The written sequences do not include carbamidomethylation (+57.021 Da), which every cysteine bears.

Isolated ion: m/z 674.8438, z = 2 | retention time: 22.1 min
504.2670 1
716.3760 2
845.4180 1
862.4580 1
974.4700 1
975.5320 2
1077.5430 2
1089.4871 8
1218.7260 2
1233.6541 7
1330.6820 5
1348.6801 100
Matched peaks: 1348.6801 parent, 1089.4871 b9, 1233.6541 y10, 1077.5430 y9, 716.3760 b6, 845.4180 b7, 974.4700 b8, 504.2670 y4
Candidate peptides: {"DRPLSFEEDIK": "99%"}
Theoretical neutral mass: 1347.6670 Da | Intensity explained: 92% | Bond coverage: 6 of 10 | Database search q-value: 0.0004 | Measured neutral mass: 1347.673 Da | Stretches of unproven order: P3-F6, I10-K11

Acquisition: Derived from Phytophthora nicotianae. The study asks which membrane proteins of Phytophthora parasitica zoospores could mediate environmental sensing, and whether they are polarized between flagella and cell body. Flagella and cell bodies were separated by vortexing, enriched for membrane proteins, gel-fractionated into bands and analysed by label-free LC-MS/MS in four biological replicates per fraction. Experimental condition: material: zoospore flagella membrane fraction; time: zoospore stage; medium: V8 liquid medium, then 2% water agar for 7 days, zoospores released in water; extract: membrane-enriched (Mem-PER), SDS-PAGE gel band in-gel tryptic digest. enzyme=trypsin. Spectra were acquired on timsTOF Pro.